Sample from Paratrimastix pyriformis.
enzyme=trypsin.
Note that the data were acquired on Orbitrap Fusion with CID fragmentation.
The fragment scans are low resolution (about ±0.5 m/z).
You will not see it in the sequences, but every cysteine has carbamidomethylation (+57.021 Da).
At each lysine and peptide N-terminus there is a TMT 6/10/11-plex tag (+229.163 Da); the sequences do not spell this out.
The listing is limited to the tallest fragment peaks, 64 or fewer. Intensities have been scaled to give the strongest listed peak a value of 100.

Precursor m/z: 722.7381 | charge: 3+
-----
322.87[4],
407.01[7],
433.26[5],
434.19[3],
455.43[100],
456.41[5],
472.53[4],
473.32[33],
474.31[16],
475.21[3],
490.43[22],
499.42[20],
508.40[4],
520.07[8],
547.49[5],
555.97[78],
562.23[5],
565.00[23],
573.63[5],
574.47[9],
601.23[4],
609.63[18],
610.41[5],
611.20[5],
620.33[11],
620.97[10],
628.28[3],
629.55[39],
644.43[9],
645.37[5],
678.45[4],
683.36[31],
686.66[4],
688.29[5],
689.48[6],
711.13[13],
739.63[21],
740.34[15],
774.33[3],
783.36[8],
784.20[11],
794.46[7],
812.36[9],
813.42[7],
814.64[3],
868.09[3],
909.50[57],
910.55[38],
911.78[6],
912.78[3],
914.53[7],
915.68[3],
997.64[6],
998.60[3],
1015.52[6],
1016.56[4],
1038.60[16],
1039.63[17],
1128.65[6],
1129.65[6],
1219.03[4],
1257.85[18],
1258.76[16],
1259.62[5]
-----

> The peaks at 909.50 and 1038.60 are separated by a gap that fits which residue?
Between the peaks lies a gap of 129.10, matching glutamate (E), for which the residue mass is 129.04.

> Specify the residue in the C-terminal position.
R (arginine).

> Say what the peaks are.
322.87 → y6^2
455.43 → y9^2
520.07 → y10^2
547.49 → y5
555.97 → b9-18^2
565.00 → b9^2
620.33 → b10-18^2
628.28 → b4
629.55 → b10^2
644.43 → y6
645.37 → y6 iso1
794.46 → y8-18
812.36 → y8
909.50 → y9
910.55 → y9 iso1
914.53 → b7
915.68 → b7 iso1
997.64 → b8-18
1015.52 → b8
1016.56 → b8 iso1
1038.60 → y10
1128.65 → b9
1257.85 → b10
1258.76 → b10 iso1

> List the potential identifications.
IGLDGQTTIEPPAPLTGTR
Reliability: confident, 99%

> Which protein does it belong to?
Proteasome subunit beta (PAPYR_6071, A0ABQ8UJX6), residues 196 to 214.

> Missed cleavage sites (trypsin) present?
None.